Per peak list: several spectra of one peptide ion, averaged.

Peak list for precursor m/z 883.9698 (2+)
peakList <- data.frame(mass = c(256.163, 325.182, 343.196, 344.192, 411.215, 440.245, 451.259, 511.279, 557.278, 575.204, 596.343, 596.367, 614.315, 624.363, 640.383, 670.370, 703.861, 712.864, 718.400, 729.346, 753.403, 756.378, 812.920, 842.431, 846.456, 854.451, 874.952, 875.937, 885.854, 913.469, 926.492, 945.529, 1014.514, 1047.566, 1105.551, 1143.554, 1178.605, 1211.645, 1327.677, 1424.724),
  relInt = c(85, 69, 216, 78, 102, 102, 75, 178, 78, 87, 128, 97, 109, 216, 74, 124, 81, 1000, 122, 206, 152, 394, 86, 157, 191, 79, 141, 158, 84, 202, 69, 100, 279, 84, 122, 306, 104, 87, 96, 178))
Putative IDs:
1. AALSPALETAIDYYLR	secure, 99%
Matched intensity: 73%; Residues whose order the peaks leave open: Y14-R16
Ion assignments: 451.26 [y3], 614.32 [y4], 729.35 [y5], 842.43 [y6], 913.47 [y7], 1014.51 [y8], 1143.55 [y9], 1327.68 [y11], 1424.72 [y12], 712.86 [y12++], 756.38 [y13++], 812.92 [y14++], 256.16 [b3], 343.20 [b4], 440.25 [b5], 511.28 [b6], 624.36 [b7], 753.40 [b8], 854.45 [b9], 703.86 [y12-H2O++], 325.18 [b4-H2O], 596.37 [a7], 874.95 [prec-H2O++], 411.22 [PALE internal]

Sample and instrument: Source organism: Zea mays. Fragmentation mode: CID.